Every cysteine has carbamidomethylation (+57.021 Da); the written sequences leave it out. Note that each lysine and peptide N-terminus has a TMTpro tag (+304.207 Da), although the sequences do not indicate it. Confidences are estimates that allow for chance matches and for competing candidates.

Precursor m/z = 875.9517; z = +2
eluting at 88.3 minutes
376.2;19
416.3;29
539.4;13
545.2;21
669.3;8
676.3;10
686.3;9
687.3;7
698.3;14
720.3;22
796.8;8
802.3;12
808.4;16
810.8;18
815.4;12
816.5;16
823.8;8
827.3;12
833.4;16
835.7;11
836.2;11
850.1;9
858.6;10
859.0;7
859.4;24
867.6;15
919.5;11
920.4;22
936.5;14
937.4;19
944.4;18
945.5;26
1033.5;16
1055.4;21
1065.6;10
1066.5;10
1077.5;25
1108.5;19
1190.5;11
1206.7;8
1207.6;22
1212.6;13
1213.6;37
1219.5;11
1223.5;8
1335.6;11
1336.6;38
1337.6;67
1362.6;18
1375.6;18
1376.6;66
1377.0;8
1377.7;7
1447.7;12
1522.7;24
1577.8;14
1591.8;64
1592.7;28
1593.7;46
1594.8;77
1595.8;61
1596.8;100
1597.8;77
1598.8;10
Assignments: [(376.2, "b1"), (416.3, "y3"), (539.4, "b2"), (545.2, "y4"), (686.3, "b3"), (815.4, "b4"), (919.5, "y7-NH3"), (936.5, "y7"), (944.4, "b5"), (1065.6, "y8"), (1206.7, "b7"), (1212.6, "y9"), (1335.6, "b8"), (1375.6, "y10")]
Putative peptide: AYFEEYVEQLR
Confidence: fairly high, 90%
Next best: n/a
Calculated monoisotopic mass: 1749.8898 Da
Intensity explained: 14%
From protein: D-alanyl-D-alanine dipeptidase (KY5_7836, A0A291QMY6)
Location: 93-103

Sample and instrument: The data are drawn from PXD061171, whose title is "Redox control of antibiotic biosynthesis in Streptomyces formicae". Taxon: Streptomyces formicae. Sample details: material: whole-cell biomass; medium: SFM agar; time: 5 days growth. Cleaved with trypsin. These are CID spectra acquired on Orbitrap Eclipse. Fragments were measured at unit resolution, so match them within 0.5 m/z.